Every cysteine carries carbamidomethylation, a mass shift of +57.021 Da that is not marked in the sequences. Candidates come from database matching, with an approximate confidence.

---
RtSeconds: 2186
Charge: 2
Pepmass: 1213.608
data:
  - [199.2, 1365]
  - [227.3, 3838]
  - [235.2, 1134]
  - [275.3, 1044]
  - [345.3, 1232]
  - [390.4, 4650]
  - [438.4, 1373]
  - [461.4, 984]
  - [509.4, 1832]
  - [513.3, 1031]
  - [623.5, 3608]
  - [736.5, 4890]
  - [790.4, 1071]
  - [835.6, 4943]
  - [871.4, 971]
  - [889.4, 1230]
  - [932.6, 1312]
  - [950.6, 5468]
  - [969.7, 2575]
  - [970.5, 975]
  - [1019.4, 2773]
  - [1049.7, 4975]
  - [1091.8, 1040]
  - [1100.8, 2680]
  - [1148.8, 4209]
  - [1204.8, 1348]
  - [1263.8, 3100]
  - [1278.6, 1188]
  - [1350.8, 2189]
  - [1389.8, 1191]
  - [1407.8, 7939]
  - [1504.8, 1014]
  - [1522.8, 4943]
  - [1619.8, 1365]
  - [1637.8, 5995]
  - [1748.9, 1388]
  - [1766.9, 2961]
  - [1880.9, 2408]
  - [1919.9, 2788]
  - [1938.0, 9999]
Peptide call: LLYVGNEDDGSDVVDVLNAYKK
Posterior probability: 99%
Chemical formula: C107H168N26O38
Share of listed intensity explained: 93%
Cleavages seen: 19 of 21
Neutral mass: 2425.201 Da
Residues whose order the peaks leave open: none
Fragment matches:
275.3	y2
438.4	y3
509.4	y4
623.5	y5
736.5	y6
835.6	y7
950.6	y8
1049.7	y9
1148.8	y10
1263.8	y11
1350.8	y12
1407.8	y13
1522.8	y14
1637.8	y15
1766.9	y16
1880.9	y17
1938.0	y18
969.7	y18^2
1100.8	y20^2
227.3	b2
390.4	b3
1278.6	b12
932.6	y8-H2O
1389.8	y13-H2O
1504.8	y14-H2O
1619.8	y15-H2O
1748.9	y16-H2O
1919.9	y18-H2O
1091.8	y20-H2O^2
199.2	a2
461.4	a4
1019.4	y19^2 or b9
1204.8	precursor-H2O^2

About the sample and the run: Recorded for this sample: run type: fraction series; organism: Candidatus Nanohaloarchaeum antarcticus with Halorubrum lacusprofundi (enrichment co-culture); material: cells (whole cell protein extract); extract: SDS-PAGE gel slice, in-gel trypsin digest; fraction: gel slice below 52 kDa. Proteolysis was carried out with trypsin. Instrument: Orbitrap Fusion Lumos. Fragment masses are of low resolution, good to about 0.5 m/z.